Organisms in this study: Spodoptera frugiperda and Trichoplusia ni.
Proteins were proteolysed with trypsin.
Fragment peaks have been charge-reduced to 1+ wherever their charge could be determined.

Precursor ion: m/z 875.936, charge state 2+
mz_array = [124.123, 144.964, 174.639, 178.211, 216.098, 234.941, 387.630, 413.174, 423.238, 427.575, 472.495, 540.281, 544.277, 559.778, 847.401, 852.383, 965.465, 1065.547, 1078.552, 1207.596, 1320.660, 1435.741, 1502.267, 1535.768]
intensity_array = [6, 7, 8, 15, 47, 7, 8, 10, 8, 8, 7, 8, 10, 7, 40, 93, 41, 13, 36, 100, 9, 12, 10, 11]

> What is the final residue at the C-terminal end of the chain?
It is arginine (R).

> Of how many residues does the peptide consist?
The peptide has 15 residues.

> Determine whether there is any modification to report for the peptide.
Nope.

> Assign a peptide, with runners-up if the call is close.
SQTNIEILGEQDFTR, 99%

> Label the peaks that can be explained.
{"423.24": "y3+", "852.38": "y7+", "965.47": "y8+", "1078.55": "y9+", "1207.60": "y10+", "1535.77": "y13+", "216.10": "b2+", "544.28": "b5+", "413.17": "b4-H2O+"}

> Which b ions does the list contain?
b2 and b5.